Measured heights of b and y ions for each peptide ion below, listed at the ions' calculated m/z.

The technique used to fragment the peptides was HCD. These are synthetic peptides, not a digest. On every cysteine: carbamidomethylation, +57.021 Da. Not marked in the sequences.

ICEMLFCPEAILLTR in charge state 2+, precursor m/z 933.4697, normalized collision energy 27
175.119 [3] [y1]
274.122 [19] [b2]
276.167 [6] [y2]
389.251 [6] [y3]
403.165 [32] [b3]
502.335 [10] [y4]
534.205 [32] [b4]
536.795 [2] [y9(2+)]
615.419 [4] [y5]
647.289 [9] [b5]
686.456 [5] [y6]
794.358 [7] [b6]
815.499 [2] [y7]
912.551 [81] [y8]
954.388 [4] [b7]
1072.582 [84] [y9]
1219.650 [100] [y10]
1332.734 [38] [y11]
1463.775 [20] [y12]
1592.818 [22] [y13]

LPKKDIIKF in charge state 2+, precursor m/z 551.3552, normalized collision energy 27
166.086 [11] [y1]
211.144 [8] [b2]
294.181 [28] [y2]
339.239 [3] [b3]
446.287 [24] [y7(2+)]
468.816 [90] [b8(2+)]
494.813 [100] [y8(2+)]
582.361 [9] [b5]
635.376 [5] [y5]
695.445 [17] [b6]
763.471 [9] [y6]
808.529 [58] [b7]
891.566 [18] [y7]
988.619 [12] [y8]

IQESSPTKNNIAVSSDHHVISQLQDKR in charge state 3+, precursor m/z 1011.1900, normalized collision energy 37
175.119 [35] [y1]
242.150 [41] [b2]
303.214 [100] [y2]
371.193 [16] [b3]
418.241 [3] [y3]
458.225 [4] [b4]
546.299 [3] [y4]
612.346 [9] [y10(2+)]
659.383 [6] [y5]
680.876 [14] [y11(2+)]
787.442 [4] [y6]
825.421 [6] [y14(2+)]
874.474 [34] [y7]
910.474 [10] [y16(2+)]
967.016 [2] [y17(2+)]
973.472 [6] [b18(2+)]
987.558 [50] [y8]
1024.038 [3] [y18(2+)]
1081.059 [6] [y19(2+)]
1086.627 [47] [y9]
1099.538 [4] [b10]
1145.107 [3] [y20(2+)]
1212.622 [3] [b11]
1223.686 [26] [y10]
1244.157 [9] [y22(2+)]
1287.673 [4] [y23(2+)]
1360.744 [14] [y11]
1395.710 [3] [y25(2+)]
1562.803 [3] [y13]
1649.835 [10] [y14]
1671.818 [4] [b16]
1748.904 [4] [y15]

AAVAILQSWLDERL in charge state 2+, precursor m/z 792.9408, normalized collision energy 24
132.102 [2] [y1]
143.081 [3] [b2]
242.150 [39] [b3]
288.203 [10] [y2]
313.187 [78] [b4]
417.246 [19] [y3]
426.271 [71] [b5]
532.273 [28] [y4]
539.355 [34] [b6]
580.309 [5] [y9(2+)]
636.851 [4] [y10(2+)]
645.357 [26] [y5]
667.414 [14] [b7]
672.370 [7] [y11(2+)]
721.904 [7] [y12(2+)]
727.394 [8] [b13(2+)]
754.446 [10] [b8]
831.436 [30] [y6]
918.468 [72] [y7]
940.525 [6] [b9]
1046.526 [83] [y8]
1053.609 [5] [b10]
1159.611 [100] [y9]
1272.695 [37] [y10]
1343.732 [27] [y11]

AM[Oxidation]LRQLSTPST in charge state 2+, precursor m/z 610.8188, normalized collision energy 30
120.066 [5] [y1]
207.098 [9] [y2]
219.080 [3] [b2]
304.150 [100] [y3]
365.207 [2] [b6(2+)]
405.198 [9] [y4]
408.723 [1] [b7(2+)]
459.247 [2] [b8(2+)]
488.265 [2] [b4]
507.774 [1] [b9(2+)]
551.290 [2] [b10(2+)]
575.300 [2] [y10(2+)]
616.324 [3] [b5]
729.408 [16] [b6]
816.440 [16] [b7]
889.474 [20] [y8]
917.487 [100] [b8]
1002.558 [3] [y9]
1101.572 [2] [b10]

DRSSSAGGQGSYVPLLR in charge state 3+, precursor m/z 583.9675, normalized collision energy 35
175.119 [39] [y1]
249.674 [24] [y4(2+)]
272.135 [3] [b2]
288.203 [7] [y2]
299.208 [3] [y5(2+)]
302.638 [1] [b6(2+)]
331.149 [4] [b7(2+)]
359.167 [2] [b3]
359.659 [8] [b8(2+)]
401.287 [8] [y3]
423.689 [4] [b9(2+)]
446.199 [2] [b4]
452.199 [10] [b10(2+)]
495.715 [2] [b11(2+)]
498.340 [100] [y4]
533.231 [6] [b5]
573.817 [4] [y11(2+)]
597.408 [26] [y5]
604.269 [18] [b6]
661.290 [19] [b7]
718.311 [14] [b8]
760.472 [19] [y6]
846.370 [7] [b9]
847.504 [8] [y7]
903.391 [4] [b10]
904.525 [19] [y8]
990.424 [5] [b11]
1153.487 [4] [b12]

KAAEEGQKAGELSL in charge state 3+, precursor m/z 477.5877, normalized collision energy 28
132.102 [100] [y1]
200.139 [7] [b2]
219.134 [89] [y2]
271.176 [5] [b3]
332.218 [2] [y3]
400.219 [14] [b4]
457.241 [7] [b9(2+)]
485.751 [4] [b10(2+)]
529.262 [22] [b5]
550.273 [61] [b11(2+)]
606.815 [69] [b12(2+)]
650.331 [63] [b13(2+)]
714.342 [27] [b7]
842.437 [9] [b8]
913.474 [5] [b9]

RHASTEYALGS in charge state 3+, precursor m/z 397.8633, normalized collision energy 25
106.050 [55] [y1]
147.587 [3] [b2(2+)]
163.071 [44] [y2]
226.622 [5] [b4(2+)]
276.155 [2] [y3]
277.146 [4] [b5(2+)]
294.167 [7] [b2]
341.667 [43] [b6(2+)]
365.204 [4] [b3]
423.199 [100] [b7(2+)]
452.236 [4] [b4]
458.717 [52] [b8(2+)]
515.259 [3] [b9(2+)]
553.284 [4] [b5]
682.327 [64] [b6]
845.390 [35] [b7]
898.415 [3] [y9]
916.427 [63] [b8]

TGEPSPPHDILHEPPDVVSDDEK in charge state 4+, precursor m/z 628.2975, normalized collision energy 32
147.113 [7] [y1]
159.076 [59] [b2]
276.155 [21] [y2]
288.119 [27] [b3]
297.124 [1] [y5(2+)]
391.182 [8] [y3]
472.204 [1] [b5]
502.233 [9] [y9(2+)]
503.244 [1] [b14(3+)]
506.209 [4] [y4]
516.243 [1] [b10(2+)]
550.759 [100] [y10(2+)]
593.241 [29] [y5]
615.627 [2] [y16(3+)]
641.315 [2] [b12(2+)]
647.978 [2] [y17(3+)]
666.309 [3] [b7]
680.329 [30] [y18(3+)]
683.810 [2] [y12(2+)]
692.310 [14] [y6]
705.836 [2] [b13(2+)]
709.339 [3] [y19(3+)]
740.352 [2] [y13(2+)]
741.690 [9] [y20(3+)]
791.378 [7] [y7]
796.894 [1] [y14(2+)]
854.407 [2] [y15(2+)]
860.402 [6] [b16(2+)]
906.405 [5] [y8]
909.936 [3] [b17(2+)]
922.937 [4] [y16(2+)]
971.463 [9] [y17(2+)]
1003.458 [16] [y9]
1019.989 [14] [y18(2+)]
1063.505 [3] [y19(2+)]
1100.511 [31] [y10]
1112.032 [2] [y20(2+)]
1144.563 [2] [b11]
1229.553 [2] [y11]

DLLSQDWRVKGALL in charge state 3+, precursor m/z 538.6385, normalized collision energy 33
132.102 [20] [y1]
229.118 [65] [b2]
245.186 [15] [y2]
342.202 [6] [b3]
373.245 [2] [y4]
429.234 [1] [b4]
471.798 [25] [y8(2+)]
501.340 [4] [y5]
529.311 [5] [y9(2+)]
593.341 [15] [y10(2+)]
600.408 [2] [y6]
636.857 [100] [y11(2+)]
693.399 [94] [y12(2+)]
942.588 [5] [y8]
1057.615 [5] [y9]
1185.674 [1] [y10]

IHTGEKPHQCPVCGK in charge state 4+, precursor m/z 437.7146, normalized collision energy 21
204.134 [4] [y2]
251.150 [22] [b2]
280.647 [19] [y5(2+)]
343.514 [7] [b9(3+)]
361.501 [4] [y9(3+)]
364.165 [56] [y3]
396.857 [48] [b10(3+)]
404.199 [7] [y10(3+)]
424.691 [22] [y7(2+)]
429.208 [19] [b11(3+)]
450.738 [26] [b8(2+)]
462.231 [7] [b12(3+)]
463.233 [11] [y4]
499.903 [30] [y13(3+)]
538.262 [7] [b5]
541.747 [30] [y9(2+)]
545.589 [100] [y14(3+)]
560.286 [56] [y5]
594.783 [41] [b10(2+)]
692.843 [4] [b12(2+)]
720.317 [7] [y6]